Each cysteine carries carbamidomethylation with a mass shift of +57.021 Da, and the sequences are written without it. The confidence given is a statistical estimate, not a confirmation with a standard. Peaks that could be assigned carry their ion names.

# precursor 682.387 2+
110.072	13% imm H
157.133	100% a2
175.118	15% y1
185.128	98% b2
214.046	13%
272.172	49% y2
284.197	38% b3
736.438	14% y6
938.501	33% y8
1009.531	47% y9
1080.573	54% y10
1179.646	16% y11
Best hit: AIVAASDTLHIPR (very strong)
Modifications: none
Elemental formula: C60H102N18O18
Theoretical neutral mass: 1362.7619 Da
Intensity explained: 97%
Neutral mass: 1362.759 Da

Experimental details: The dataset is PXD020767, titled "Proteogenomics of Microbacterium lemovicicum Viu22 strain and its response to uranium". Sample source (organism): Microbacterium sp. LEw-1055. Recorded for this sample: strain: Viu22. Proteins were cut into peptides with trypsin. Instrument = Q Exactive HF.